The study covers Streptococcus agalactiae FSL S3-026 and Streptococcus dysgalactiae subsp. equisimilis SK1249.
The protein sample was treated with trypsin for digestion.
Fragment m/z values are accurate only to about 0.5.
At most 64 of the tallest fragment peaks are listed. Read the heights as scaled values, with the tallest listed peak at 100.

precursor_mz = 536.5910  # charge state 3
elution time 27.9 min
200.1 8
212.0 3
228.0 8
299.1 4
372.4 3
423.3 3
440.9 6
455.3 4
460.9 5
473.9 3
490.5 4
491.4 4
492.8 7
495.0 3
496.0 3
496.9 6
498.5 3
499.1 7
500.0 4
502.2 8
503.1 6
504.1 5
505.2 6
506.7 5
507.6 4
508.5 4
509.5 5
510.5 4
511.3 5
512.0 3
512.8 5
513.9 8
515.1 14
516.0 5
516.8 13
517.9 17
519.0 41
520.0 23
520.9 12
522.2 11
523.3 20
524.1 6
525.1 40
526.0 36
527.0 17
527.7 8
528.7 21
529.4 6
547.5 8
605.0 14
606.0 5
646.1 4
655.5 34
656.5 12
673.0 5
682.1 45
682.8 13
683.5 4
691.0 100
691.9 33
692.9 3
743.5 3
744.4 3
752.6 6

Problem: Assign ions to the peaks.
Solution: a2 at 200.1 | b2 at 228.0 | b3 at 299.1 | b5 at 515.1 | b5 isotope at 516.0 | y4 at 519.0 | y10++ at 605.0 | y11++ at 655.5 | y12++ at 691.0

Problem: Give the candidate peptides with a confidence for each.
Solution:
* NLATDNVHHSENTR, very strong, 99%

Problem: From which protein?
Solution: Matrixin (NCTC8184_01257, A0AB38VM93, Streptococcus agalactiae), residues 80 to 93 (not unique: other genes encoding it, 6).

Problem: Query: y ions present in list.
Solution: y4, y10, y11 and y12.